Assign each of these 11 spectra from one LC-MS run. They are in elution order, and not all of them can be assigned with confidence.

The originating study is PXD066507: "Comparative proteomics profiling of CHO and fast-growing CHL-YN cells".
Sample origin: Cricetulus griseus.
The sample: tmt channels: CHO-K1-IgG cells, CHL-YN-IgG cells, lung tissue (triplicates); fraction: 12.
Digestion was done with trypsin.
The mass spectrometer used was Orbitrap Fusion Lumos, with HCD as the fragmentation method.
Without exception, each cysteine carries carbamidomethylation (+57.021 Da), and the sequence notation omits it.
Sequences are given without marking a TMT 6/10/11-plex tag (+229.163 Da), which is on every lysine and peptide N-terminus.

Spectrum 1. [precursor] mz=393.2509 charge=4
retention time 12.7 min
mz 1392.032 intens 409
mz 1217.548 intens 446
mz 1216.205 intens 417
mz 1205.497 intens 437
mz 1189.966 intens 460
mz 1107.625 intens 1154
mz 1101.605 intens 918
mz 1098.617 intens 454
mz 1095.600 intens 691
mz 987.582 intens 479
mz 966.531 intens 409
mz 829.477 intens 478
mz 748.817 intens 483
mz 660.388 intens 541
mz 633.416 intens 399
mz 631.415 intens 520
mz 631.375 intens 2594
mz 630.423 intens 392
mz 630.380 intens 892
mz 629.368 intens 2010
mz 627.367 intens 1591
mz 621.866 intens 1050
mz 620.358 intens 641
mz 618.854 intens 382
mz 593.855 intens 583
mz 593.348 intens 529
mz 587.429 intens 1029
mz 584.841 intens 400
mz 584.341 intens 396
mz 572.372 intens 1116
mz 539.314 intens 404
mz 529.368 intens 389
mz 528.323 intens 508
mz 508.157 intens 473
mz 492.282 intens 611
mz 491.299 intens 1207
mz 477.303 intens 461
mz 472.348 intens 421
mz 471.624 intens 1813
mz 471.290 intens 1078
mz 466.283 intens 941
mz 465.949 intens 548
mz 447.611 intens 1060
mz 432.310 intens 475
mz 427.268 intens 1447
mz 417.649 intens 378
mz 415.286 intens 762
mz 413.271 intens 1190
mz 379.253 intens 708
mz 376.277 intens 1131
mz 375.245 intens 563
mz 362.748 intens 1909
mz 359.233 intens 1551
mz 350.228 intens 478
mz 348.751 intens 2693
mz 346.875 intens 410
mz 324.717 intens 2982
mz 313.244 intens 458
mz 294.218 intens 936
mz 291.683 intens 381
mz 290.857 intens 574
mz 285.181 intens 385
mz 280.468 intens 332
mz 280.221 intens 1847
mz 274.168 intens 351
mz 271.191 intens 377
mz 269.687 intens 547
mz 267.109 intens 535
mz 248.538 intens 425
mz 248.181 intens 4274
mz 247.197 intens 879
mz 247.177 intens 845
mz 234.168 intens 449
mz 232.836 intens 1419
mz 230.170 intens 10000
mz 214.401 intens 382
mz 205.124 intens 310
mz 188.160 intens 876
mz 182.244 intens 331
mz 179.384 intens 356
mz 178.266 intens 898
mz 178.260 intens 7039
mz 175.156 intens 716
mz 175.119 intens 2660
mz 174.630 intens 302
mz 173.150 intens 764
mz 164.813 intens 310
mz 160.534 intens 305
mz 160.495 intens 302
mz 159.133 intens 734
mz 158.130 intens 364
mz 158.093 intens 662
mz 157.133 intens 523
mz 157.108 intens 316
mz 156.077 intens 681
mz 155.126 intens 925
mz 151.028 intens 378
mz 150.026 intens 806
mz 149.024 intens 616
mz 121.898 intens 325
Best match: KHEQGKR (prob. 0.80)
Assigned peaks:
230.170	intact tag
175.119	y(1)
362.748	b(2)²⁺
359.233	y(4)²⁺
427.268	b(3)²⁺
491.299	b(4)²⁺
572.372	y(3)-NH3
587.429	b(1)
294.218	b(1)²⁺
158.093	y(1)-NH3
492.282	y(6)²⁺
829.477	y(5)-NH3
346.875	b(5)³⁺
966.531	y(6)-NH3
285.181	b(3)³⁺
157.108	y(1)-H2O

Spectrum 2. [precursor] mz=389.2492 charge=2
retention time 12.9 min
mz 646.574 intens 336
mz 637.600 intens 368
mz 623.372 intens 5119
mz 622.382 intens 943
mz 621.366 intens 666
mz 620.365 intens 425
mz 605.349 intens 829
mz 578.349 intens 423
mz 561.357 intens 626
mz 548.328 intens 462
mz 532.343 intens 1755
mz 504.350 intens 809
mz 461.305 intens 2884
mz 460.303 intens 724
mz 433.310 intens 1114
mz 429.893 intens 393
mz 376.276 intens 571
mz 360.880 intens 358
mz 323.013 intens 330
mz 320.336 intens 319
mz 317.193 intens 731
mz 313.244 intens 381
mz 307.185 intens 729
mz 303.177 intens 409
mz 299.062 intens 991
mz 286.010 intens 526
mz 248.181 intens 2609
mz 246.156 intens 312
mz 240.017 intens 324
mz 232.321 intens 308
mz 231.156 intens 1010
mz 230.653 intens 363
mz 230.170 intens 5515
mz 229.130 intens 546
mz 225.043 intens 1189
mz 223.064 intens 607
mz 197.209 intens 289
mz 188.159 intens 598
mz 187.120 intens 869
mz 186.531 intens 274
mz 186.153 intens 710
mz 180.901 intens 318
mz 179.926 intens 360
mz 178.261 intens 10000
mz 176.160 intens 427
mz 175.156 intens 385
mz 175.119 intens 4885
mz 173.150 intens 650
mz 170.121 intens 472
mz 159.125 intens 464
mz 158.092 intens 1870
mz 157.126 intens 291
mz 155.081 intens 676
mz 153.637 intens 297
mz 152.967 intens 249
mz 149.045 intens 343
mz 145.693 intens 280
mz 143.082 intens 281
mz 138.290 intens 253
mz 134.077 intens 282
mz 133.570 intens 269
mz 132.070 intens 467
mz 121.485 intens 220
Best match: none found

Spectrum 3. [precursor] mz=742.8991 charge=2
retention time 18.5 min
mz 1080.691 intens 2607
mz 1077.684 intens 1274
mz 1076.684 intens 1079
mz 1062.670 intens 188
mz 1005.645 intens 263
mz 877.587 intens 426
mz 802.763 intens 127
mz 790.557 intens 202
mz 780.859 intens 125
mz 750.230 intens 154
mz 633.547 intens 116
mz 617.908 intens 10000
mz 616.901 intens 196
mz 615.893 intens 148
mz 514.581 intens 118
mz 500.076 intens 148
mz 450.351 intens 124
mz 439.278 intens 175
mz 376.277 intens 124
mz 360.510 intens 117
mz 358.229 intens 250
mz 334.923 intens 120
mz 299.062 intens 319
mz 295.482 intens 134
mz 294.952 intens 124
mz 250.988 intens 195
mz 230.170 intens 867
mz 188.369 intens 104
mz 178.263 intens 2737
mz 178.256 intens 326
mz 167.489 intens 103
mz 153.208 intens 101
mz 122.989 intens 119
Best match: no confident match

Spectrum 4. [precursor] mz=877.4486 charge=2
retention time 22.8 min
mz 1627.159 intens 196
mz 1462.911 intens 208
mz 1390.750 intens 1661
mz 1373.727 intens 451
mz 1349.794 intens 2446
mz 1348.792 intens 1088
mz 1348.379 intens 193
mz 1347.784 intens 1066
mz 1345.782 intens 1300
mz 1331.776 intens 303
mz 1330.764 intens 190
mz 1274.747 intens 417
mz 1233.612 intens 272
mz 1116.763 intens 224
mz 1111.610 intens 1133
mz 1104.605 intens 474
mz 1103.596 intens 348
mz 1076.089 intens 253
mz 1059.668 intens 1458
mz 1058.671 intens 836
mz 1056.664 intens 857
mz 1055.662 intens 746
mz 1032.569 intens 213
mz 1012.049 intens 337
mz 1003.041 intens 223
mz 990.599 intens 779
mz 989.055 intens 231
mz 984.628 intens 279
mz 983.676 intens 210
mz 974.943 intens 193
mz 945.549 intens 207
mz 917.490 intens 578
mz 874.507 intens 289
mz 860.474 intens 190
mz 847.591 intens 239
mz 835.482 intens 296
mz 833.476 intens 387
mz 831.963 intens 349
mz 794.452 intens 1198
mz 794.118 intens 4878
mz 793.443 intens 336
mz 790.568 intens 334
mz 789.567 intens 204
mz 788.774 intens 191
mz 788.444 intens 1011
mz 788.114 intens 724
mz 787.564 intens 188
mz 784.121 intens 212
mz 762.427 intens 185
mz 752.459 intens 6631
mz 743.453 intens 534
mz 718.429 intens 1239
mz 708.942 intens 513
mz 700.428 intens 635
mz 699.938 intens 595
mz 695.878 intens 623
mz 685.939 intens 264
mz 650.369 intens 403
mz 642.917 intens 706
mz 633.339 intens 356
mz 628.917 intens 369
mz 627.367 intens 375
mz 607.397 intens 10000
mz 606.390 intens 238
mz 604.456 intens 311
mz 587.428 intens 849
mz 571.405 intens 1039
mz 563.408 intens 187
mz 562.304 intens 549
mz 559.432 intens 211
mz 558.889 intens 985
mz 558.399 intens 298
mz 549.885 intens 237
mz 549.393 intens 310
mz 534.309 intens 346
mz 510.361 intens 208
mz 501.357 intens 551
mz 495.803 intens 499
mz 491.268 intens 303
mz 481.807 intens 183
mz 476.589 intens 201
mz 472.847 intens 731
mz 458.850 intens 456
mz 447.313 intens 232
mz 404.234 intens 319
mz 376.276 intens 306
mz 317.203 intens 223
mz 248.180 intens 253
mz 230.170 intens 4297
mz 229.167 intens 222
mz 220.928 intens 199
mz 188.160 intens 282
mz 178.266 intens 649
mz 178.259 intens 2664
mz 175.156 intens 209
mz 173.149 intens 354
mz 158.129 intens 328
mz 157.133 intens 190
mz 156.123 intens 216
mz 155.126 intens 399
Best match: no reliable match

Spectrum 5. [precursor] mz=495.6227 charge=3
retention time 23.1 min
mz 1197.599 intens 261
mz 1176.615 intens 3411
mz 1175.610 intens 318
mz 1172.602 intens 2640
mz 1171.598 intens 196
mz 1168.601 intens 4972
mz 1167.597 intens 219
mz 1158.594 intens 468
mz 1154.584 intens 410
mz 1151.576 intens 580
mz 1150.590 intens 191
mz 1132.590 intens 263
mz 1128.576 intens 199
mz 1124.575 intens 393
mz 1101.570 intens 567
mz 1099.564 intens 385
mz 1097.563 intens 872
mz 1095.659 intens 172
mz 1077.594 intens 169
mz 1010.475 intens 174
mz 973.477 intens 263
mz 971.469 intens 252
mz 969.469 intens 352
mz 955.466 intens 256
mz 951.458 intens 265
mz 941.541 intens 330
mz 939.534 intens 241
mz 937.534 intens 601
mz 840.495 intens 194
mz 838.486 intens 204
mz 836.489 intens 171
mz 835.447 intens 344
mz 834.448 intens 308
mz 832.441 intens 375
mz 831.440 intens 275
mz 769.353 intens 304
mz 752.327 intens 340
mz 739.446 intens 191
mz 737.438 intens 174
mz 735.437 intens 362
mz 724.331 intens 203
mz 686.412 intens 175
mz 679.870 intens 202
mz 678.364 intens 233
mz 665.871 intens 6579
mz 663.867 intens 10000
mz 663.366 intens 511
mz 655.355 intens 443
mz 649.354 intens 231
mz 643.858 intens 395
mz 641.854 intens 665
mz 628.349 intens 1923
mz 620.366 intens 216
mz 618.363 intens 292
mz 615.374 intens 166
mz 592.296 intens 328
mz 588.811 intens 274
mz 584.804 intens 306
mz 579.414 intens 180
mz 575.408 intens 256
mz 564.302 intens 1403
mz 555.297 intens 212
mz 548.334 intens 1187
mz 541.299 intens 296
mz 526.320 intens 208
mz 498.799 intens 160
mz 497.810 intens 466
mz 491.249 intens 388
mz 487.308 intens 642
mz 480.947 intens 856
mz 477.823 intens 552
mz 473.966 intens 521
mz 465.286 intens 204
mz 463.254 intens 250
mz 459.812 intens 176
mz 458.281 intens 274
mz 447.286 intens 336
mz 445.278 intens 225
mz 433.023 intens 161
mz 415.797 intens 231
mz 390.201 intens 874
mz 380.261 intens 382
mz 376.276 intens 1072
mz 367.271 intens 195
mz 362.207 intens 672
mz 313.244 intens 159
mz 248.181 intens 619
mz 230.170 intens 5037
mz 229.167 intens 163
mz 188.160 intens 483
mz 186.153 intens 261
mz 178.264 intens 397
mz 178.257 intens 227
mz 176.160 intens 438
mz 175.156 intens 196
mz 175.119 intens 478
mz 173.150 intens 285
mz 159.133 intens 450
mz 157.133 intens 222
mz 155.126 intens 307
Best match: none found

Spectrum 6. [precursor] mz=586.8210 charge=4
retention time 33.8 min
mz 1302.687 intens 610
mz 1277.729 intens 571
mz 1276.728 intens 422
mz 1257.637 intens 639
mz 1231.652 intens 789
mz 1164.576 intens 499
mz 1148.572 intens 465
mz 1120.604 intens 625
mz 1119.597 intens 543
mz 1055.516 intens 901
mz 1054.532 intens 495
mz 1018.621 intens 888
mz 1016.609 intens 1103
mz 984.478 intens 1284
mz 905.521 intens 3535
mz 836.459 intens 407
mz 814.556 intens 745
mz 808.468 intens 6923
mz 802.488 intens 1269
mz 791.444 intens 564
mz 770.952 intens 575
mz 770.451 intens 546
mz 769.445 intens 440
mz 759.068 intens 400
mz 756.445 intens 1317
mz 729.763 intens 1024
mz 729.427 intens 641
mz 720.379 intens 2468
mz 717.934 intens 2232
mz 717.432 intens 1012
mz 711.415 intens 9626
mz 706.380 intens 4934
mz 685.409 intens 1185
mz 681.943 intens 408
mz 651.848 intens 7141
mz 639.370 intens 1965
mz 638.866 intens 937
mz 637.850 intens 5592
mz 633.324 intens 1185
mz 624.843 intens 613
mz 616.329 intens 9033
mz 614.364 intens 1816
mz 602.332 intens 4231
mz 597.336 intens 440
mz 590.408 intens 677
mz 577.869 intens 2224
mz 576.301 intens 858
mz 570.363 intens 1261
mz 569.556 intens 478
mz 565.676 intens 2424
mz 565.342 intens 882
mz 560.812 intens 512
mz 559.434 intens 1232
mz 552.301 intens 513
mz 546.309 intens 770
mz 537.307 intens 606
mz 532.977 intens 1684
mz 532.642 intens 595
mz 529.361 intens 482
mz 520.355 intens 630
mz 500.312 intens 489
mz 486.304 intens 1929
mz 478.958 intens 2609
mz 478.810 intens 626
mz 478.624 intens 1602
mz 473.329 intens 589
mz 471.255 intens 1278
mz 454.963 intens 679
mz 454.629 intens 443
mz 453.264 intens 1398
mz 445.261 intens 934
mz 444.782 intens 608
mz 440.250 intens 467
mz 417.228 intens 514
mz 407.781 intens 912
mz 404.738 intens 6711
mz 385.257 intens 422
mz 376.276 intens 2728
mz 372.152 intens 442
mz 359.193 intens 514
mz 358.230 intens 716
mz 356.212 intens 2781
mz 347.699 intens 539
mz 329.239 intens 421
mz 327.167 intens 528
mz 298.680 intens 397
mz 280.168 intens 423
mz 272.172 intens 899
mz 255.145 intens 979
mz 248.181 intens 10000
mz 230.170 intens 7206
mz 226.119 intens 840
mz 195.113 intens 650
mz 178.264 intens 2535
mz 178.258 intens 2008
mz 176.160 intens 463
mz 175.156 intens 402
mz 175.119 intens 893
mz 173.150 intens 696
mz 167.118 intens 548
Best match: not identified

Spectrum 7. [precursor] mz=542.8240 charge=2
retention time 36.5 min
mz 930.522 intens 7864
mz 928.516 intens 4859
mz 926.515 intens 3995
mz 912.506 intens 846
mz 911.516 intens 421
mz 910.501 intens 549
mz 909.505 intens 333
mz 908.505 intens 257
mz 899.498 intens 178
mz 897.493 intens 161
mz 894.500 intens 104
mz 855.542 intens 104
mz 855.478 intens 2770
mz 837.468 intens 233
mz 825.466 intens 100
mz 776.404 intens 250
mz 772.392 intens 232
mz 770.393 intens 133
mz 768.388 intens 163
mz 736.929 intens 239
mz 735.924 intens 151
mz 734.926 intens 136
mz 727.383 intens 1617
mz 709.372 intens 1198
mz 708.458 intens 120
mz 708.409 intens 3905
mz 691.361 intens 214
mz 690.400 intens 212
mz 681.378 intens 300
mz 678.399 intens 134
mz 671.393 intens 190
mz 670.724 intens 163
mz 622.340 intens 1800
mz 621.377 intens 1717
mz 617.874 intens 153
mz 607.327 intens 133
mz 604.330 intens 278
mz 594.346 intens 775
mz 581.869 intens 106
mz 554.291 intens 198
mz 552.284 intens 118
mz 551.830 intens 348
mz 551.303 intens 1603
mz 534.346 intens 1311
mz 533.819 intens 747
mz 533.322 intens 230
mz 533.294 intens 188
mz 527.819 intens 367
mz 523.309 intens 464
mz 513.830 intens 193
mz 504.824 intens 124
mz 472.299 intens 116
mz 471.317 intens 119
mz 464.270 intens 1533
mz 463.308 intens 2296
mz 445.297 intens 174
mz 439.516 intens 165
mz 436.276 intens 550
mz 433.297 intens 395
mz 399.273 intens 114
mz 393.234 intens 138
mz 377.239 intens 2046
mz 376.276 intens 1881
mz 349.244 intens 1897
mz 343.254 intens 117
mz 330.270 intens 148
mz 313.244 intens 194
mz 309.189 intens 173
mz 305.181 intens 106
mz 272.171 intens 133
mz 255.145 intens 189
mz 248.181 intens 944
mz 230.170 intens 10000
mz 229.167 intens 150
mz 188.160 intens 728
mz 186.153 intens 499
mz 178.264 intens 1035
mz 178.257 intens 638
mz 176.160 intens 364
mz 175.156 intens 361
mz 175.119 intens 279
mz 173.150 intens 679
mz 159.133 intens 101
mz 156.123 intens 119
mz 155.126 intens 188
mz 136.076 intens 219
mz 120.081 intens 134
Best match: unknown

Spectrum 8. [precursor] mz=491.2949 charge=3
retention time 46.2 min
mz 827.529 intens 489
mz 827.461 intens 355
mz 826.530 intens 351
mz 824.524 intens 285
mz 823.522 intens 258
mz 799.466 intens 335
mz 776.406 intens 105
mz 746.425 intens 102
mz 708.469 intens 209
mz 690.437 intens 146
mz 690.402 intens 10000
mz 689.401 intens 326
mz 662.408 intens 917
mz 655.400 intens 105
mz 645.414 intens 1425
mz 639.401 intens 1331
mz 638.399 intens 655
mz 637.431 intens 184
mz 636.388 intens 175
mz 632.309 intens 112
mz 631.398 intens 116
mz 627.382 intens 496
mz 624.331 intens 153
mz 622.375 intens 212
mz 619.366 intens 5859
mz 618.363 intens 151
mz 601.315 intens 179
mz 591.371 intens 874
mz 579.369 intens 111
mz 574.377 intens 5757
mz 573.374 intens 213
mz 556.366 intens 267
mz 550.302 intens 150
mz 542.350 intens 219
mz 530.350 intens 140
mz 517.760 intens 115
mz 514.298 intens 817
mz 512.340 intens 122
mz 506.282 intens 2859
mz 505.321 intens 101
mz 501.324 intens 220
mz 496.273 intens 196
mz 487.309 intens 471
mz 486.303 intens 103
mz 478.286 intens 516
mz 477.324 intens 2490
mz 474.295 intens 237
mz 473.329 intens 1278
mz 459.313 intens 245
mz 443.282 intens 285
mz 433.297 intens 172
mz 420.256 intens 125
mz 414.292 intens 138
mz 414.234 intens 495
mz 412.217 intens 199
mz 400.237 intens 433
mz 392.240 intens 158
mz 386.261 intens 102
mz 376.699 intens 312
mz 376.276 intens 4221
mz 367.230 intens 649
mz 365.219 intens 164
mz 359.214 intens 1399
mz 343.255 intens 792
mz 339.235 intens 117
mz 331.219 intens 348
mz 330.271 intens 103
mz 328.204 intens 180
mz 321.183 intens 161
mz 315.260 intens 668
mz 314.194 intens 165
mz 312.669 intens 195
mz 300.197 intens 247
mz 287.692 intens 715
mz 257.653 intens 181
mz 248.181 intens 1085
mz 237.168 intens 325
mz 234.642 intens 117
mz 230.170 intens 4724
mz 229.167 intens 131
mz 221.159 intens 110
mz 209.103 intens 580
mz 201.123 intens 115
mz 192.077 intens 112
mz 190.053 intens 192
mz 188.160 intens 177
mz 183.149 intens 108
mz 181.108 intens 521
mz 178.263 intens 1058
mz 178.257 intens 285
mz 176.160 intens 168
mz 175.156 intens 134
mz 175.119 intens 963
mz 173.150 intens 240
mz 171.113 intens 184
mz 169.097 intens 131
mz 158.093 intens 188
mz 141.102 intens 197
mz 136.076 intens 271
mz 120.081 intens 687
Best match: EFLAHAPTK (prob. 0.90)
Formula: C63[13C]8H112N14[15N]2O17
Residues whose order the peaks leave open: none
Assigned peaks:
690.402	b(4)
619.366	b(3)
574.377	y(3)
230.170	intact tag
376.276	y(1)
506.282	b(2)
477.324	y(2)
645.414	y(4)
359.214	b(1)
662.408	a(4)
591.371	a(3)
287.692	y(3)²⁺
120.081	imm(F)
209.103	int AH
181.108	int AH-CO
478.286	a(2)
414.234	b(5)²⁺
827.461	b(5)
331.219	a(1)
799.466	a(5)
556.366	y(3)-H2O
459.313	y(2)-H2O
141.102	int AP-CO
169.097	int AP

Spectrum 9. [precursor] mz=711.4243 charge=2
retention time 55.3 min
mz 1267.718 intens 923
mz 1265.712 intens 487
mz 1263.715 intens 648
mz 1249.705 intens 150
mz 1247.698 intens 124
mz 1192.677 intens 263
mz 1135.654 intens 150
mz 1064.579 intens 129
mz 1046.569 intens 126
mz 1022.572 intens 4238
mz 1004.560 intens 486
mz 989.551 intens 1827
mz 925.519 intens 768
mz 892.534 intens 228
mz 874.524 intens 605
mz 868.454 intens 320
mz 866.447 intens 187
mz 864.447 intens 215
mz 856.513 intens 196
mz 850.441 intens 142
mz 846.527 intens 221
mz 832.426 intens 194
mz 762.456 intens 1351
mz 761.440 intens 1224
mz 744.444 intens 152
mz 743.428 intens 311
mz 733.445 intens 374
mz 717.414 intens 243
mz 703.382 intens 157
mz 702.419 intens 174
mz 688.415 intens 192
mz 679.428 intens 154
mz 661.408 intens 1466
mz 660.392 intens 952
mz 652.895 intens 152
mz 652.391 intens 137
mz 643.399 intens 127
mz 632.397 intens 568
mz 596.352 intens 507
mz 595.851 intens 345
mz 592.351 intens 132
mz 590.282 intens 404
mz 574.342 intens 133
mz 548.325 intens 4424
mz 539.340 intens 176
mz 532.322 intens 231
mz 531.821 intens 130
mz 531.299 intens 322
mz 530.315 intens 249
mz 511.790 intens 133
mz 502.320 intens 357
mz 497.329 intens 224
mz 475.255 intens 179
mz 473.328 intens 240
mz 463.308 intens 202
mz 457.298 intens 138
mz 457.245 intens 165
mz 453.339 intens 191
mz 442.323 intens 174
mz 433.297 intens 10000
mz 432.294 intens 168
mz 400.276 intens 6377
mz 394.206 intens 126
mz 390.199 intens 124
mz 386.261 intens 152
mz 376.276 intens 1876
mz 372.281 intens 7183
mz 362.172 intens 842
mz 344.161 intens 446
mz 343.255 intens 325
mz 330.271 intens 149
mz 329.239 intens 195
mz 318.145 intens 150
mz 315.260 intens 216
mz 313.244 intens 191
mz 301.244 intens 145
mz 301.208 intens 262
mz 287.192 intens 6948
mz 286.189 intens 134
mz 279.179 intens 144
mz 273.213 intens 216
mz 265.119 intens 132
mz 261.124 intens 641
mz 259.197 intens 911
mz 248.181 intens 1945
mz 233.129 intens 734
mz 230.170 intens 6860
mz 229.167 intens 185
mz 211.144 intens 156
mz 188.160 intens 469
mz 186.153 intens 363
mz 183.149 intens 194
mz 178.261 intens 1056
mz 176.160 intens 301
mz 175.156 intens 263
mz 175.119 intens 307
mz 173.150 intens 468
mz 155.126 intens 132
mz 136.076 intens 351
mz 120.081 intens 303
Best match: unknown

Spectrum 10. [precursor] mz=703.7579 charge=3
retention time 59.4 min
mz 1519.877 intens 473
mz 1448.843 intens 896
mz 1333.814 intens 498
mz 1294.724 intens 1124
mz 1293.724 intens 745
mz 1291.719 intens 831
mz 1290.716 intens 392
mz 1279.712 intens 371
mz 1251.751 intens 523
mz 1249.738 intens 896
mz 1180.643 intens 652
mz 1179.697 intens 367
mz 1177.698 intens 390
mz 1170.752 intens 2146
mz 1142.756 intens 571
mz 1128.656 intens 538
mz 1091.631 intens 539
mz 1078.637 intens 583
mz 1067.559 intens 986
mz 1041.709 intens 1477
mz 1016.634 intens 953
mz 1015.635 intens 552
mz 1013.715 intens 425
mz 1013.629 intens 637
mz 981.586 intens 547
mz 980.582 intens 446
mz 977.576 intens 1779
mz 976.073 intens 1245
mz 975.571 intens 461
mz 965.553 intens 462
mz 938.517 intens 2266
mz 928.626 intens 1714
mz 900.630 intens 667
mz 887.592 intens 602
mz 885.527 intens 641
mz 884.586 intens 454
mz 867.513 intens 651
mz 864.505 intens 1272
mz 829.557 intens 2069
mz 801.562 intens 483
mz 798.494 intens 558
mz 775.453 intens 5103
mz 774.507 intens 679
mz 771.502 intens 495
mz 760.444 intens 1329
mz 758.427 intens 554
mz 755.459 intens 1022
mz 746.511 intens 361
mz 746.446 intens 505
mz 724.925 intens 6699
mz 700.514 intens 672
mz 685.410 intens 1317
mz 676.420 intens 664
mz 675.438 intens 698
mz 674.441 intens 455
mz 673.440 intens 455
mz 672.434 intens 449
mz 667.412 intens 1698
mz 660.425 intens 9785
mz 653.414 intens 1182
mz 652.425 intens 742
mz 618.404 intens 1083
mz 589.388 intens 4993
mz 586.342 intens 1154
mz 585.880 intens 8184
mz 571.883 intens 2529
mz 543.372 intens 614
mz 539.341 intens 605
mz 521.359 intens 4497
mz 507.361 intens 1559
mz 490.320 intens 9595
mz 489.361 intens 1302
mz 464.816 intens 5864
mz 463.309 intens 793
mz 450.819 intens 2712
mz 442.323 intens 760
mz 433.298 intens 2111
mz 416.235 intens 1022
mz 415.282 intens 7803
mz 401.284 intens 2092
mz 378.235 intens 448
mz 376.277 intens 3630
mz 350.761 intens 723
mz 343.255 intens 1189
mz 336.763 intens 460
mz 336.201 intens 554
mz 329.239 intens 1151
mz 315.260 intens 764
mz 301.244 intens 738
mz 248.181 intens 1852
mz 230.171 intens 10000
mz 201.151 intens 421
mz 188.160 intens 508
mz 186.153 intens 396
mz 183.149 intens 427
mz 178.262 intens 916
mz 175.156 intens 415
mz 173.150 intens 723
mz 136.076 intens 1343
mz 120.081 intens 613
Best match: unknown

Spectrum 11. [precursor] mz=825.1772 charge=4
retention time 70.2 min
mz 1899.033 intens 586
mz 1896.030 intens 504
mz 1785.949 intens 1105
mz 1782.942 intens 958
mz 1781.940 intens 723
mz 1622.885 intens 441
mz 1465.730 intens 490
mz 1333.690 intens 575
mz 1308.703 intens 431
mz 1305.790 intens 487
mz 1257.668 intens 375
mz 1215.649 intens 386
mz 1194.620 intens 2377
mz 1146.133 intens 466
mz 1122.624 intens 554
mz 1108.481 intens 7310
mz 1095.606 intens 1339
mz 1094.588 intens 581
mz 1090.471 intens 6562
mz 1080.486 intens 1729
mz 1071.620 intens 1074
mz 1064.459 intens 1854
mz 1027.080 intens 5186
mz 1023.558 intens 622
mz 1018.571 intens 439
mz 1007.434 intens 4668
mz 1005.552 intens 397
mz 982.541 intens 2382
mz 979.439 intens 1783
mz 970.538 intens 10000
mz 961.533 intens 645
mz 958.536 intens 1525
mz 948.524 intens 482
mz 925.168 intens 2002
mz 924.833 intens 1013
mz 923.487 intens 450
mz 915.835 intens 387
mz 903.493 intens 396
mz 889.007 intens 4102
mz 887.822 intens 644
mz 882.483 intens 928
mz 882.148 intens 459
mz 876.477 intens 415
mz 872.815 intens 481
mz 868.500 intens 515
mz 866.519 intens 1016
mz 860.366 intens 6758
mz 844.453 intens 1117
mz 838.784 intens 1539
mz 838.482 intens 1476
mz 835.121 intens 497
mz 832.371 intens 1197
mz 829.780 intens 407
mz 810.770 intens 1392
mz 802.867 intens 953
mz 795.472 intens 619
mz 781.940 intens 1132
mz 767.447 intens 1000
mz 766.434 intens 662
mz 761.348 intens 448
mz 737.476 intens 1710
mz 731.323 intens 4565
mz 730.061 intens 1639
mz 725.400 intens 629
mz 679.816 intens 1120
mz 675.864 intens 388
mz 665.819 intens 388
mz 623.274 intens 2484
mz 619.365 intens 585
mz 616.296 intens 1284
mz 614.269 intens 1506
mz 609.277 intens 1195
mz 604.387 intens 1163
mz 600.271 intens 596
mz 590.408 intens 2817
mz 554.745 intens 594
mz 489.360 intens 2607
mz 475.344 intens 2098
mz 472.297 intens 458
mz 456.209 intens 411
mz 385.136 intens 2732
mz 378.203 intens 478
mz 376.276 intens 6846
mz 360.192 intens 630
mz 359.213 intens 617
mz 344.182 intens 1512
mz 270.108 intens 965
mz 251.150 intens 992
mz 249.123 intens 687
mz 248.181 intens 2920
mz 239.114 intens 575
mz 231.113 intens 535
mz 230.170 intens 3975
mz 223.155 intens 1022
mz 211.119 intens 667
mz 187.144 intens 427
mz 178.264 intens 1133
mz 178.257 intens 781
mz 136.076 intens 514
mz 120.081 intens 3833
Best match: none found